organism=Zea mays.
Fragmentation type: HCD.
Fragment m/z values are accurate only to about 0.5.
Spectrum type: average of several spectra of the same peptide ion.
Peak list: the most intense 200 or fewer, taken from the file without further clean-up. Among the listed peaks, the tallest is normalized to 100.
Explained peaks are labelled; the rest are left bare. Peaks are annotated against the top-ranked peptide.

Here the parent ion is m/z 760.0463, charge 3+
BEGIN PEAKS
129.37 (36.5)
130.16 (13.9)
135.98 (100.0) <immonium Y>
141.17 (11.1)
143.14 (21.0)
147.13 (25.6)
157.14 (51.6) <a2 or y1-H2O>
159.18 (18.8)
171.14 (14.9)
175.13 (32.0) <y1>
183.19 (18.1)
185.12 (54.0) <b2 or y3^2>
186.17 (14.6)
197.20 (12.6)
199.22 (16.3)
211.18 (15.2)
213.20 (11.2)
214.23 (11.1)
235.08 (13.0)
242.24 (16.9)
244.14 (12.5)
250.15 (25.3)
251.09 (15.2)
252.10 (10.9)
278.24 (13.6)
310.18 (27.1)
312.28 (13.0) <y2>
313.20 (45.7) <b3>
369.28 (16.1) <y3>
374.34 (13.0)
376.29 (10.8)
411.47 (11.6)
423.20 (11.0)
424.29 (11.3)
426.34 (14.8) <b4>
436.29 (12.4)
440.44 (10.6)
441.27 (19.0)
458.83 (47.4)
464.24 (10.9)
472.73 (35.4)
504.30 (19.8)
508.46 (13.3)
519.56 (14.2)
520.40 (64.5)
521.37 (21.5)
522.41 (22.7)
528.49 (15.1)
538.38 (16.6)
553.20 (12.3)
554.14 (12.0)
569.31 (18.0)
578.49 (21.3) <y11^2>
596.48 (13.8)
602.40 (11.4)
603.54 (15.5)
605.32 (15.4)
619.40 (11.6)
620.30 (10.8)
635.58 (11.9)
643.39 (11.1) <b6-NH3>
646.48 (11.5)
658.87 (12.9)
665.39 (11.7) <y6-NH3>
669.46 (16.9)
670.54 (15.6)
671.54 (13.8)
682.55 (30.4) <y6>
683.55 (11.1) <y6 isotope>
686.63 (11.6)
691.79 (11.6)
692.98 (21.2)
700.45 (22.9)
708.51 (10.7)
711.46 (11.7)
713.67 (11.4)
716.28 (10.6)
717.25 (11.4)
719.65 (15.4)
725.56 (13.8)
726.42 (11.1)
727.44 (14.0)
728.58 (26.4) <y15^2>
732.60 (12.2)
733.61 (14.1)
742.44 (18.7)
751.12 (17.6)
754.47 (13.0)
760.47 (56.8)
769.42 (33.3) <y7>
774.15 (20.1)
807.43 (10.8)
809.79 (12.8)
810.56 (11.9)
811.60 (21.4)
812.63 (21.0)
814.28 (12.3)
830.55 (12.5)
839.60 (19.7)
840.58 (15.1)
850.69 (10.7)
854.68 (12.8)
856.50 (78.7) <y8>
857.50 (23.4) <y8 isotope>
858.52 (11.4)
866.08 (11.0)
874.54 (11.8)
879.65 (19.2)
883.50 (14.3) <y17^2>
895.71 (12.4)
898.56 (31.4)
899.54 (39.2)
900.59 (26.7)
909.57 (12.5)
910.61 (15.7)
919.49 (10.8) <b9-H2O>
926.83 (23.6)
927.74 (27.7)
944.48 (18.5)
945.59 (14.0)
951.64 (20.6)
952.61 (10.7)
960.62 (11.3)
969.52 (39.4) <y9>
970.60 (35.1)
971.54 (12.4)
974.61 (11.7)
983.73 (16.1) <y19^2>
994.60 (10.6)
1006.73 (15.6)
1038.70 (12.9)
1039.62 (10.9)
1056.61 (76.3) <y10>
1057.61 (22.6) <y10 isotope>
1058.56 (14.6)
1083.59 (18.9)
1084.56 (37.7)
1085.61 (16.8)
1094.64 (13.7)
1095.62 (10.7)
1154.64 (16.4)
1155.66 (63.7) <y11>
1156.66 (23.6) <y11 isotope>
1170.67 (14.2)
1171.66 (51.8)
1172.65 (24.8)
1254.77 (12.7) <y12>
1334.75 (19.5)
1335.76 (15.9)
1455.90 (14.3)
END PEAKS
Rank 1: ALQLSM[Oxidation]YGGSVVSLSSGQQGHR
P(correct): 99%
Modified residues: oxidation on M6
Formula: C95H156N30O33S
Explained intensity: 28%
Residues the ladder does not order: A1-Q3, M6-Y7, G8-S10, G17-Q19